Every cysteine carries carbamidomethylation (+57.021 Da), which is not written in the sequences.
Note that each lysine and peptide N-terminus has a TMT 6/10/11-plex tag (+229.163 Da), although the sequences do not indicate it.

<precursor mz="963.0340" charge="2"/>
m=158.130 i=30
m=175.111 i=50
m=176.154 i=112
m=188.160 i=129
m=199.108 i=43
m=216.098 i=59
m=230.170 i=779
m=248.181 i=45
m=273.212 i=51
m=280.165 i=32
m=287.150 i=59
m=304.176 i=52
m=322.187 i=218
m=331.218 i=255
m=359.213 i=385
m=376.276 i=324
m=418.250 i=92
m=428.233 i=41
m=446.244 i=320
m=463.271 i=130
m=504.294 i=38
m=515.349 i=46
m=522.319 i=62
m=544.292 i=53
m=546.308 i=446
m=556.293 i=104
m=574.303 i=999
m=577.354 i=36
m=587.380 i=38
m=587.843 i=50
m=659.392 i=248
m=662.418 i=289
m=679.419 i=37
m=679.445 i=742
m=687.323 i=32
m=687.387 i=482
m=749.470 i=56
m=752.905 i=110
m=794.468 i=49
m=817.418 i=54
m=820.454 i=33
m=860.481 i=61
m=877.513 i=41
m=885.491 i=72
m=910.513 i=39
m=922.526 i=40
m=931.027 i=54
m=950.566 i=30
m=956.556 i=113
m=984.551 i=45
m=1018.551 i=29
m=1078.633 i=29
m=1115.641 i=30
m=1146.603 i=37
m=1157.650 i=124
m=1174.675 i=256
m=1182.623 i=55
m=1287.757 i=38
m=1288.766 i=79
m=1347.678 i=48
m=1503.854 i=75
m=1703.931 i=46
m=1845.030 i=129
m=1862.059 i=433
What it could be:
#1 ESQLPTVM[Oxidation]DFRK (prob. 0.99)
Mods: oxidation on M8
Molecular formula: C79[13C]8H143N19[15N]2O25S
Error: +2.1 ppm
From protein: Apolipoprotein B-100 (APOB, P04114)
Species: Homo sapiens
Stretches of unproven order: P5-T6, F10-R11
Annotated peaks: PT internal (199.108) | SQ internal (216.098) | intact tag (230.170) | FR internal (304.176) | a1+ (331.218) | b1+ (359.213) | y1+ (376.276) | a2+ (418.250) | b2-H2O+ (428.233) | b2+ (446.244) | y2-NH3+ (515.349) | a3+ (546.308) | b3-H2O+ (556.293) | b3+ (574.303) | a4+ (659.392) | y3-NH3+ (662.418) | y3+ (679.445) | b4+ (687.387) | y4+ (794.468) | y5-CH4SO+ (877.513) | b6+ (885.491) | parent-CH4SO++ (931.027) | a7+ (956.556) | b7+ (984.551) | y8-CH4SO+ (1174.675) | b9-CH4SO+ (1182.623) | y9-CH4SO+ (1287.757)

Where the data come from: This one is from Homo sapiens. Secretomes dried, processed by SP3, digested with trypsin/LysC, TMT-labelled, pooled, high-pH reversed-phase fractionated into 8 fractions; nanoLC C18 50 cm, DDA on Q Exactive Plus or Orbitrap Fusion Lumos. Conditions of this sample: material: secretome (cell culture supernatant). Digestion of the proteins employed trypsin.